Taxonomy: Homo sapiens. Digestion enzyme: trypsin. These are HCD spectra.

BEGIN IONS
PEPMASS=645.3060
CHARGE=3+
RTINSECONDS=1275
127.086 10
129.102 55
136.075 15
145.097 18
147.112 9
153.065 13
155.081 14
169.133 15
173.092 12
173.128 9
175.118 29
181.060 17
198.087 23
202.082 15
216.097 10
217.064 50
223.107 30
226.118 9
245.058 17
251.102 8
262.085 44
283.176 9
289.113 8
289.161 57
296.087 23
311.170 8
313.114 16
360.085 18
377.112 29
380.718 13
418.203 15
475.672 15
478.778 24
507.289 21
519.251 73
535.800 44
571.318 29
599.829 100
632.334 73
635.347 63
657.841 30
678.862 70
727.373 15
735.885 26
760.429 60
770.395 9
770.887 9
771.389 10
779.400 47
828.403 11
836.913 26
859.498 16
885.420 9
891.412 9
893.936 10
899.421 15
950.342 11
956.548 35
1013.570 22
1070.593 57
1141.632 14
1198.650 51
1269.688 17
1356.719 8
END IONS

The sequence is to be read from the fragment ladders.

Precursor (3+) at m/z 645.3060: neutral mass 1932.896 Da.

y ladder, starting at 19.018 for water plus a proton, read from the C-terminus:
y1 175.118: +156.100 = R
y2 289.161: +114.043 = N
y3 418.203: +129.042 = E
y4 519.251: +101.048 = T
y5 632.334: +113.083 = L/I
y6 760.429: +128.095 = K
y7 859.498: +99.069 = V
y8 956.548: +97.050 = P
y9 1013.570: +57.022 = G
y10 1070.593: +57.023 = G
y11 1141.632: +71.039 = A
y12 1198.650: +57.018 = G
y13 1269.688: +71.038 = A
y14 1356.719: +87.031 = S
MH+ minus the last y ion: 577.18 = unidentified residues

Series: b; read from: N-terminus; start: a proton (1.007):
b2 262.085: +261.078 = a mass that would fit C(+57.02) + T, or M(+15.99) + N
b3 377.112: +115.027 = D

Between the cleavages of b 377.112 and y 1356.719, by the precursor mass: 201.08 = a mass that would fit N + S

From these steps alone: [gap 261.078]D[gap 201.08]SAGAGGPVKLTENR. L = Leu or Ile.

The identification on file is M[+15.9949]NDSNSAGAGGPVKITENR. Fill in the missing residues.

261.078 Da is M[+15.9949]N, whose residues add up to 261.078.
201.08 Da is SN, whose residues add up to 201.075.
Total: 1932.896 Da calculated, 1932.896 Da from the precursor.

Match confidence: secure, 99%
Identified fragments: y12 2+ = 599.829; y4 = 519.251; y5 = 632.334; y14 2+ = 678.862; y13 2+ = 635.347; y6 = 760.429; y2 = 289.161; y10 = 1070.593; y12 = 1198.650; y16 2+ = 779.400; y10 2+ = 535.800; b2 = 262.085; y8 = 956.548; y1 = 175.118; b3 = 377.112; y11 2+ = 571.318; y17 2+ = 836.913; y15 2+ = 735.885; y8 2+ = 478.778; b2-CH4SO = 198.087; y9 = 1013.570; y9 2+ = 507.289; b3-NH3 = 360.085; b2-NH3 = 245.058; y13 = 1269.688; b3-CH4SO = 313.114; y7 = 859.498; SN internal = 202.082; y15-NH3 2+ = 727.373; y3 = 418.203; GP internal = 155.081; y11 = 1141.632; y6 2+ = 380.718; y17-NH3 2+ = 828.403; y16-NH3 2+ M+1 = 771.389; y18 2+ = 893.936; SAG internal = 216.097; GP-CO internal = 127.086; y16-NH3 2+ = 770.887; y18-NH3 2+ = 885.420; y16-H2O 2+ = 770.395; GGPV internal = 311.170; y14 = 1356.719; SNS internal = 289.113